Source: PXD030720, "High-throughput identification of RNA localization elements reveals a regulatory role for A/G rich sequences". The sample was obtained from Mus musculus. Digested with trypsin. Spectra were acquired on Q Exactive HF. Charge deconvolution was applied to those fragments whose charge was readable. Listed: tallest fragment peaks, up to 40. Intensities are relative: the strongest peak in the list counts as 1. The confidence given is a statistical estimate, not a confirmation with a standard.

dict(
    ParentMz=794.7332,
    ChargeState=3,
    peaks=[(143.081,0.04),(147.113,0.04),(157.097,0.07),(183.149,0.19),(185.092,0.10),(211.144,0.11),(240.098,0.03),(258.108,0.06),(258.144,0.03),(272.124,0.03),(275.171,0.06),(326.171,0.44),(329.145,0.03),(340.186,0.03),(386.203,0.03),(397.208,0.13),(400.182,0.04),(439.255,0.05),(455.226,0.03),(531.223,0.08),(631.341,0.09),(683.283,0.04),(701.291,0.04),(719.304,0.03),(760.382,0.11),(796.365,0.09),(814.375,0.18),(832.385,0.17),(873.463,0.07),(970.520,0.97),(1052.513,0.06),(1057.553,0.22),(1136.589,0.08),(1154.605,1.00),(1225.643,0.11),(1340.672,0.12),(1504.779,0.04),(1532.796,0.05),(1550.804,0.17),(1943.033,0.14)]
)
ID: AAEQMSTLPIDAPSPLENLEQK, almost certain
Explained intensity: 92%
Measured neutral mass: 2381.178 Da
Residues whose order the peaks leave open: S6-T7, P9-I10, N18-E20
Fragment matches: 143.081: b2, 147.113: y1, 157.097: internal PS-CO, 183.149: internal LP-CO, 185.092: internal PS, 211.144: internal LP, 240.098: internal EQ-H2O, 258.108: internal EQ, 258.144: y2-NH3, 272.124: b3, 275.171: y2, 326.171: internal PID, 329.145: internal AEQ, 340.186: internal PLE, 386.203: y3-H2O, 397.208: internal PIDA, 400.182: b4, 439.255: internal LPID, 531.223: b5, 631.341: y5, 701.291: b7-H2O, 719.304: b7, 760.382: y6, 814.375: b8-H2O, 832.385: b8, 873.463: y7, 970.520: y8, 1057.553: y9, 1136.589: y10-H2O, 1154.605: y10, 1225.643: y11, 1340.672: y12, 1532.796: y14-H2O, 1550.804: y14